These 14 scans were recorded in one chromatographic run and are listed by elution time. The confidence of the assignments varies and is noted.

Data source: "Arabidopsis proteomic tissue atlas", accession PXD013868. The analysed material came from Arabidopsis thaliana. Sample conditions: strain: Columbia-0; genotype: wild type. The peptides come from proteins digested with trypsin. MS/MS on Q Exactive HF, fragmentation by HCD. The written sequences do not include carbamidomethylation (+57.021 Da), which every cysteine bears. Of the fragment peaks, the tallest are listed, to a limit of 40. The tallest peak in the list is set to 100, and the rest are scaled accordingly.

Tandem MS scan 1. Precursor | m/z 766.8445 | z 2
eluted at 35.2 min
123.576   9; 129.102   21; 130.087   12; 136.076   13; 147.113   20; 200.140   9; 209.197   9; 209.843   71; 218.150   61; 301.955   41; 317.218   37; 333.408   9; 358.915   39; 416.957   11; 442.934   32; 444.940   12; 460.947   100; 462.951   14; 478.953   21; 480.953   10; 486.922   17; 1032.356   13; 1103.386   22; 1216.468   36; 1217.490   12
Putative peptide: NDRDDEDGDALVAK, probability 90%
Explained intensity: 36% | Backbone bonds with an ion: 5 of 13 | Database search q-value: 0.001 | Order not fixed by the main ion series: N1-D9
Peak annotations:
129.102	y(1)-H2O+
130.087	y(1)-NH3+
147.113	y(1)+
200.140	y(2)-H2O+
218.150	y(2)+
317.218	y(3)+
1032.356	b(9)+
1103.386	b(10)+
1216.468	b(11)+

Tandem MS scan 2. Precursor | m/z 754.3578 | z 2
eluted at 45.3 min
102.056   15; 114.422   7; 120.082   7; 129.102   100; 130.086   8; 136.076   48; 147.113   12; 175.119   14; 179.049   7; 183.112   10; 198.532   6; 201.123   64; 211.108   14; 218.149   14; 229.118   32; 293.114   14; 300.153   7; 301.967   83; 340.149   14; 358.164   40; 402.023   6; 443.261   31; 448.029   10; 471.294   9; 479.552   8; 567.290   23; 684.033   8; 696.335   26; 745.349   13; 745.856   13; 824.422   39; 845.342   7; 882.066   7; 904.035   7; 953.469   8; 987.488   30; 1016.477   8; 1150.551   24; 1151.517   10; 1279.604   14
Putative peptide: EVEYYKEYQTR, probability 99%
Explained intensity: 53% | Backbone bonds with an ion: 7 of 10 | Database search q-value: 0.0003 | Order not fixed by the main ion series: E1-V2, Y8-T10
Peak annotations:
102.056	a(1)+
136.076	Y immonium
175.119	y(1)+
201.123	a(2)+
211.108	b(2)-H2O+
229.118	b(2)+
293.114	internal EY
340.149	b(3)-H2O+
358.164	b(3)+
567.290	y(4)+
696.335	y(5)+
745.349	prec-H2O++
745.856	prec-NH3++
824.422	y(6)+
987.488	y(7)+
1150.551	y(8)+
1279.604	y(9)+

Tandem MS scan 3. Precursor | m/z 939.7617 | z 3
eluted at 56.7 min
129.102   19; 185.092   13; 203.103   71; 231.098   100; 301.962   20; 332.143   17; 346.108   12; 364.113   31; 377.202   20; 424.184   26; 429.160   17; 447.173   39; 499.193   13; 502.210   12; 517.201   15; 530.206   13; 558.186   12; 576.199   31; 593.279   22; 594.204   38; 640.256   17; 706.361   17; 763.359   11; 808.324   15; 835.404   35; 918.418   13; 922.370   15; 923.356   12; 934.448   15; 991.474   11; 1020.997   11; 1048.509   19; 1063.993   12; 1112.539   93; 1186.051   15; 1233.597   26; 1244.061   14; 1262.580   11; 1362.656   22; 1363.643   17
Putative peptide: TETDM[Oxidation]PSYEASKVEGQNVELSETEK, probability 99%
Explained intensity: 69% | Backbone bonds with an ion: 12 of 24 | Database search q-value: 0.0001 | Order not fixed by the main ion series: T1-E2, S7-V13, G15-Q16, N17-V18, S21-E22, T23-K25
Peak annotations:
129.102	y(1)-H2O+
185.092	internal PS
203.103	a(2)+
231.098	b(2)+
332.143	b(3)+
377.202	y(3)+
429.160	b(4)-H2O+
447.173	b(4)+
530.206	b(5)-CH4SO+
576.199	b(5)-H2O+
593.279	y(5)+
594.204	b(5)+
706.361	y(6)+
835.404	y(7)+
923.356	b(8)-H2O+
1048.509	y(9)+
1063.993	y(19)++
1112.539	y(20)++
1186.051	y(21)++
1233.597	y(11)+
1362.656	y(12)+

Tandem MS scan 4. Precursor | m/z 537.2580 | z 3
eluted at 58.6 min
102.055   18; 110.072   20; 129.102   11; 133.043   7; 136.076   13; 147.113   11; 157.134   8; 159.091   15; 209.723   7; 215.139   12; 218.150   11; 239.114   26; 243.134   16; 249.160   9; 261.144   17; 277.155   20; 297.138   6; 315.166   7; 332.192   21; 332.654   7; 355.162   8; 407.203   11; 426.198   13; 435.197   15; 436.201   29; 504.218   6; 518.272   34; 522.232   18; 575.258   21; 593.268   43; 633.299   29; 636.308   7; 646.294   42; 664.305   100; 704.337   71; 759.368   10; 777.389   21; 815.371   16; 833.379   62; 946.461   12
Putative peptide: HTPEGAALEADWNAK, probability 99%
Explained intensity: 82% | Backbone bonds with an ion: 11 of 14 | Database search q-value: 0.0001 | Order not fixed by the main ion series: H1-T2, P3-G5
Peak annotations:
102.055	E immonium
110.072	H immonium
129.102	y(1)-H2O+
147.113	y(1)+
159.091	W immonium
215.139	internal LE-CO
218.150	y(2)+
239.114	b(2)+
243.134	internal LE
297.138	b(6)++
315.166	y(3)-NH3+
332.192	y(3)+
332.654	b(7)++
355.162	internal PEGA
426.198	internal PEGAA
504.218	b(5)-H2O+
518.272	y(4)+
522.232	b(5)+
575.258	b(6)-H2O+
593.268	b(6)+
633.299	y(5)+
636.308	a(7)+
646.294	b(7)-H2O+
664.305	b(7)+
704.337	y(6)+
777.389	b(8)+
815.371	y(7)-H2O+
833.379	y(7)+
946.461	y(8)+

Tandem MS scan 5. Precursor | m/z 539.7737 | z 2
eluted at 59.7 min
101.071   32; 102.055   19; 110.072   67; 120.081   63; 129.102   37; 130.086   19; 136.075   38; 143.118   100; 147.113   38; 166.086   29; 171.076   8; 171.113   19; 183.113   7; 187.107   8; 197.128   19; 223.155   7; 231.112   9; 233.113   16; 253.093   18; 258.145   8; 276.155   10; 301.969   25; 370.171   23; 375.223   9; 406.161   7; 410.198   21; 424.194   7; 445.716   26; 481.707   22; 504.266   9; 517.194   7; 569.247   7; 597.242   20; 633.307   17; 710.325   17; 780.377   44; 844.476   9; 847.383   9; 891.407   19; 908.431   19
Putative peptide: GLQFEEVEK, probability 99%
Explained intensity: 56% | Backbone bonds with an ion: 7 of 8 | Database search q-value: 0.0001 | Order not fixed by the main ion series: G1-L2
Peak annotations:
101.071	Q immonium
102.055	E immonium
120.081	F immonium
129.102	y(1)-H2O+
130.086	y(1)-NH3+
143.118	a(2)+
147.113	y(1)+
171.113	b(2)+
258.145	y(2)-H2O+
276.155	y(2)+
375.223	y(3)+
406.161	internal FEE
445.716	y(7)-H2O++
504.266	y(4)+
633.307	y(5)+
780.377	y(6)+
891.407	y(7)-NH3+
908.431	y(7)+

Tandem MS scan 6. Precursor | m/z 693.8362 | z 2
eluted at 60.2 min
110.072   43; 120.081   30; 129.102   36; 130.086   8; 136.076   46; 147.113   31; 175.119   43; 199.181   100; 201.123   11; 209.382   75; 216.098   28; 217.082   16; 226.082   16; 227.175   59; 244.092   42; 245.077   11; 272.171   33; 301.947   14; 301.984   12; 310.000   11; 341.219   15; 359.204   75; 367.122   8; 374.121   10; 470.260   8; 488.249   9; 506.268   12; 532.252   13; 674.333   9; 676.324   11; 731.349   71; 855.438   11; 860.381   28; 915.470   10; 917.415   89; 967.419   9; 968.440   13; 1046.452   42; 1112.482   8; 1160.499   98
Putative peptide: ILNEGEGWESPR, probability 99%
Explained intensity: 64% | Backbone bonds with an ion: 10 of 11 | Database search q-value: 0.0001 | Order not fixed by the main ion series: none
Peak annotations:
175.119	y(1)+
199.181	a(2)+
216.098	internal NE-CO
217.082	internal ES
226.082	internal NE-H2O
227.175	b(2)+
244.092	internal NE
272.171	y(2)+
341.219	b(3)+
359.204	y(3)+
470.260	b(4)+
488.249	y(4)+
674.333	y(5)+
731.349	y(6)+
860.381	y(7)+
917.415	y(8)+
1046.452	y(9)+
1160.499	y(10)+

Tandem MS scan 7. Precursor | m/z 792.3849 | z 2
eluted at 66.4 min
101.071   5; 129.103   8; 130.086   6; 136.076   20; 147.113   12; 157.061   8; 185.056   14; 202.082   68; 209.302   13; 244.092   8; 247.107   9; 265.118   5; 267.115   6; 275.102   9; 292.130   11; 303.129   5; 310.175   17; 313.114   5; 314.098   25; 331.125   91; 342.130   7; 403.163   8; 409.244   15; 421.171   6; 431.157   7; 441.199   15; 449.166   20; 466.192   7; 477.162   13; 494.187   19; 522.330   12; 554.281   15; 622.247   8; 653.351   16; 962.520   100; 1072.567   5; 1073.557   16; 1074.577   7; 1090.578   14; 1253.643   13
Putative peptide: SNEYQPDEVIVYK, probability 99%
Explained intensity: 87% | Backbone bonds with an ion: 8 of 12 | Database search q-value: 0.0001 | Order not fixed by the main ion series: S1-N2, P6-V9
Peak annotations:
101.071	Q immonium
129.103	y(1)-H2O+
130.086	y(1)-NH3+
136.076	Y immonium
147.113	y(1)+
185.056	b(2)-NH3+
202.082	b(2)+
244.092	internal NE
292.130	internal YQ
303.129	a(3)+
310.175	y(2)+
313.114	b(3)-H2O+
314.098	b(3)-NH3+
331.125	b(3)+
342.130	internal PDE
403.163	internal EYQ-H2O
409.244	y(3)+
421.171	internal EYQ
441.199	internal PDEV
466.192	a(4)+
477.162	b(4)-NH3+
494.187	b(4)+
522.330	y(4)+
554.281	internal PDEVI
622.247	b(5)+
653.351	internal PDEVIV
962.520	y(8)+
1072.567	y(9)-H2O+
1073.557	y(9)-NH3+
1090.578	y(9)+
1253.643	y(10)+

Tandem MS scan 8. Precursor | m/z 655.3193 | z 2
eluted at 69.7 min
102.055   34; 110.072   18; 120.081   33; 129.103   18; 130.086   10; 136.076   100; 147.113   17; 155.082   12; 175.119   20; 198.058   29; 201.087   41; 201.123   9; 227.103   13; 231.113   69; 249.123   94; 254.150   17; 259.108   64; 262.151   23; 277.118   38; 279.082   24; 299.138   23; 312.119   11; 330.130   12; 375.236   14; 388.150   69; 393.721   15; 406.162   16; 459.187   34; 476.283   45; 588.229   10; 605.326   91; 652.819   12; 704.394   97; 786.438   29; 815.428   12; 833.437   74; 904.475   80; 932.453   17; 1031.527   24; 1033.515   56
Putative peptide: EFEAEVETLSR, probability 99%
Explained intensity: 69% | Backbone bonds with an ion: 9 of 10 | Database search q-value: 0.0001 | Order not fixed by the main ion series: E1-F2
Peak annotations:
102.055	a(1)+
120.081	F immonium
175.119	y(1)+
201.087	internal EA
201.123	internal LS
249.123	a(2)+
259.108	b(2)-H2O+
262.151	y(2)+
277.118	b(2)+
312.119	internal EAE-H2O
330.130	internal EAE
375.236	y(3)+
388.150	b(3)-H2O+
406.162	b(3)+
459.187	b(4)-H2O+
476.283	y(4)+
588.229	b(5)-H2O+
605.326	y(5)+
704.394	y(6)+
815.428	y(7)-H2O+
833.437	y(7)+
904.475	y(8)+
1033.515	y(9)+

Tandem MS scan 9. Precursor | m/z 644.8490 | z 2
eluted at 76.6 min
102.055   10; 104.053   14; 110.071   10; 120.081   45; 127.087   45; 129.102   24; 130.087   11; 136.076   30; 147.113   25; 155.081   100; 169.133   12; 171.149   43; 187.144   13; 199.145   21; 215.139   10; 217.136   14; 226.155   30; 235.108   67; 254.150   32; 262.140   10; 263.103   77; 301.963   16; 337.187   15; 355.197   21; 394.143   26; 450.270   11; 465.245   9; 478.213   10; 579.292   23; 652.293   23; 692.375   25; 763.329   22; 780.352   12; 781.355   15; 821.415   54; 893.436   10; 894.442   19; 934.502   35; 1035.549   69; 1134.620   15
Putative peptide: GPVTLELNGNFK, probability 99%
Explained intensity: 58% | Backbone bonds with an ion: 8 of 11 | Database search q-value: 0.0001 | Order not fixed by the main ion series: G1-P2, G9-F11
Peak annotations:
102.055	E immonium
120.081	F immonium
127.087	a(2)+
129.102	y(1)-H2O+
130.087	y(1)-NH3+
147.113	y(1)+
155.081	b(2)+
187.144	internal TL-CO
215.139	internal TL
226.155	a(3)+
254.150	b(3)+
337.187	b(4)-H2O+
355.197	b(4)+
450.270	b(5)-H2O+
465.245	y(4)+
579.292	y(5)+
692.375	y(6)+
821.415	y(7)+
934.502	y(8)+
1035.549	y(9)+
1134.620	y(10)+

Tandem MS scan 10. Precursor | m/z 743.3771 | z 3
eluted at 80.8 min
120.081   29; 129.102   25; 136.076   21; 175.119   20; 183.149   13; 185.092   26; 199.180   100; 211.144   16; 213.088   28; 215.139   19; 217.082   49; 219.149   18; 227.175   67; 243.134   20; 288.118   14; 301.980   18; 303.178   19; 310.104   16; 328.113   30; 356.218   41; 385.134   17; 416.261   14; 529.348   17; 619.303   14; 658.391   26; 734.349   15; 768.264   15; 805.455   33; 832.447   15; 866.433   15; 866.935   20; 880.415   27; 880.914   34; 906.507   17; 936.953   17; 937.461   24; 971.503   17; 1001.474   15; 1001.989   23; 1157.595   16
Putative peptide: LLELGDAAANYHEVLTENQK, probability 60%
Peak annotations:
129.102	y(1)-H2O+
136.076	Y immonium
199.180	a(2)+
227.175	b(2)+
356.218	b(3)+
619.303	y(5)+
880.415	y(16)++
880.914	y(16)++ isotope
936.953	y(17)++
937.461	y(17)++ isotope
1001.474	y(18)++

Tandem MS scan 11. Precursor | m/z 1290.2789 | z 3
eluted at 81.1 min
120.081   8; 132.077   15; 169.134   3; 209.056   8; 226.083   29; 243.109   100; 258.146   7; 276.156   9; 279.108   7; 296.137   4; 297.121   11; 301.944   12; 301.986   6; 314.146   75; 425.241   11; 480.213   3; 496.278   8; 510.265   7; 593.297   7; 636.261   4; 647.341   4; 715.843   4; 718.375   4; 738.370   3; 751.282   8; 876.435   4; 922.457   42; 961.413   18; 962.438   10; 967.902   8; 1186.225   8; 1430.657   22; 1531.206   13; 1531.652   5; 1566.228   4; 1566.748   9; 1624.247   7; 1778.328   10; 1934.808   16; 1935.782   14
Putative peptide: NQAPVLDAPFANHLGNGYSASSNLPEAAADEEKVDEK, probability 60%
Peak annotations:
120.081	F immonium
226.083	b(2)-NH3+
243.109	b(2)+
258.146	y(2)-H2O+
276.156	y(2)+
296.137	b(3)-H2O+
297.121	b(3)-NH3+
314.146	b(3)+
425.241	internal PVLD
496.278	internal PVLDA
510.265	b(5)+
715.843	y(13)++
738.370	b(7)+
876.435	y(7)+
1430.657	y(13)+
1566.228	y(30)++
1778.328	y(34)++

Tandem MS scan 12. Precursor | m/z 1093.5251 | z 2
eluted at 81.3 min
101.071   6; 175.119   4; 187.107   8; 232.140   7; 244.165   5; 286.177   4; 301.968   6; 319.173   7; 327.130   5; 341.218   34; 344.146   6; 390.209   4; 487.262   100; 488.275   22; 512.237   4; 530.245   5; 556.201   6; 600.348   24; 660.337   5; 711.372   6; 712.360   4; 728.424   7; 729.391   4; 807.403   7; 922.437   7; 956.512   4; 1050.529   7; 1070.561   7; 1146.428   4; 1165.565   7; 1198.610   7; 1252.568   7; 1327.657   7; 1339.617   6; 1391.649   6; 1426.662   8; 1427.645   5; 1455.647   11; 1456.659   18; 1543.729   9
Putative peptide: SVVEDLSEEQNDLQLPASGR, probability 90%
Explained intensity: 53% | Backbone bonds with an ion: 14 of 19 | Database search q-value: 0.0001 | Order not fixed by the main ion series: S1-V2, E4-D5, S7-E8, D12-Q14
Peak annotations:
101.071	Q immonium
175.119	y(1)+
187.107	b(2)+
232.140	y(2)+
286.177	b(3)+
319.173	y(3)+
344.146	internal VED
390.209	y(4)+
487.262	y(5)+
512.237	b(5)-H2O+
530.245	b(5)+
600.348	y(6)+
711.372	y(7)-NH3+
956.512	y(9)+
1070.561	y(10)+
1198.610	y(11)+
1327.657	y(12)+
1543.729	y(14)+

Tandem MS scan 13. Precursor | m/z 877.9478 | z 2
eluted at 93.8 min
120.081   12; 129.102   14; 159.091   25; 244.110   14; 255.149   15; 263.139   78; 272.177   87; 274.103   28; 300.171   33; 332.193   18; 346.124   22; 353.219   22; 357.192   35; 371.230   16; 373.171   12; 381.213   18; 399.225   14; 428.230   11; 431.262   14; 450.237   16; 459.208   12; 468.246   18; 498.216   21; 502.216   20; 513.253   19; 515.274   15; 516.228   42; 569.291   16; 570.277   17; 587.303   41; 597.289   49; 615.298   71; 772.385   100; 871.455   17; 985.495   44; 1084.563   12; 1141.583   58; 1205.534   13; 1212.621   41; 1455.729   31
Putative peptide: WIGWAGVNVPDEVGQK, probability 99%
Explained intensity: 49% | Backbone bonds with an ion: 10 of 15 | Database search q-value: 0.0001 | Order not fixed by the main ion series: W1-I2, P10-E12, G14-K16
Peak annotations:
129.102	y(1)-H2O+
159.091	W immonium
244.110	internal GW
272.177	a(2)+
300.171	b(2)+
332.193	y(3)+
357.192	b(3)+
428.230	internal IGWA
431.262	y(4)+
498.216	internal PDEVG
772.385	y(7)+
871.455	y(8)+
985.495	y(9)+
1084.563	y(10)+
1141.583	y(11)+
1212.621	y(12)+
1455.729	y(14)+

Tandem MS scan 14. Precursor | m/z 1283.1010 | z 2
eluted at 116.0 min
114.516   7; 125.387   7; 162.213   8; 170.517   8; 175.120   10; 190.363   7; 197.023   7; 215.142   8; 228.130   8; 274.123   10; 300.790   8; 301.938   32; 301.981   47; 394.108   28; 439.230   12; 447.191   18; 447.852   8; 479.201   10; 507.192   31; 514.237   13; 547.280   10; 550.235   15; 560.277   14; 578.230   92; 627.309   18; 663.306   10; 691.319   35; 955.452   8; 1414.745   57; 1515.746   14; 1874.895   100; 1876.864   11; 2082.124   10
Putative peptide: M[Oxidation]DMIAIPDFAAGAMENYGLVTYR, probability 50%; alternatively MDM[Oxidation]IAIPDFAAGAMENYGLVTYR, probability 40%
Peak annotations for the first candidate:
175.120	y(1)+
394.108	b(3)+
439.230	y(3)+
479.201	a(4)+
507.192	b(4)+
514.237	b(5)-CH4SO+
550.235	a(5)+
578.230	b(5)+
691.319	b(6)+
1515.746	y(14)+
1874.895	y(17)+